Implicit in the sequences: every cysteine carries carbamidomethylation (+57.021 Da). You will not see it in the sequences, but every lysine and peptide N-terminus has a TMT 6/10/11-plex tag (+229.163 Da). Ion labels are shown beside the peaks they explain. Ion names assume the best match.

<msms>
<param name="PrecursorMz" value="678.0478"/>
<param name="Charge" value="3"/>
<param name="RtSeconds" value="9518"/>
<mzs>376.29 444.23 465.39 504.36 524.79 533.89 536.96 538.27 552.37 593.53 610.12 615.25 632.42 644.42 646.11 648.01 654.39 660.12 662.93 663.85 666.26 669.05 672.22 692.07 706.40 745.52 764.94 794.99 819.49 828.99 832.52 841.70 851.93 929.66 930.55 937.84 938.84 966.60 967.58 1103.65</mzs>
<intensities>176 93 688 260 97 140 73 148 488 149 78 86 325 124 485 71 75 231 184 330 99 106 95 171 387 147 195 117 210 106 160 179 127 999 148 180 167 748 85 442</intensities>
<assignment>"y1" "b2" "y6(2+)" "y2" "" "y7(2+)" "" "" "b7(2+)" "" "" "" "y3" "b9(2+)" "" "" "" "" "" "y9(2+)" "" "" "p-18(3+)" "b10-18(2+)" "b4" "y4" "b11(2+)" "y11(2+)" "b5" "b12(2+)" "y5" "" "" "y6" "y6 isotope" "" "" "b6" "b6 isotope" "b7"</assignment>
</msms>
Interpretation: VDFDIFHPSLQQK (prob. 99%)
Mods: only the fixed ones; Formula: C89[13C]8H148N20[15N]2O25; Calculated monoisotopic mass: 2031.1195 Da; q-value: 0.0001; Taxon: Homo sapiens; Order not fixed by the main ion series: V1-D2, F3-D4

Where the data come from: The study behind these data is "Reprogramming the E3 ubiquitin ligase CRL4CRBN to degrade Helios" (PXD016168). The sample was prepared from Homo sapiens. Conditions of this sample: run type: fraction series; strain: Jurkat; material: cells; health: T-cell acute lymphoblastic leukemia cell line; time: 4 hours; tmt channels: vehicle (DMSO) x3, ALV1 1 µM, ALV2 1 µM; fraction: 14. For digestion, trypsin was used. Mass spectrometer Orbitrap Fusion Lumos, fragmentation CID. Fragment m/z values are accurate only to about 0.5.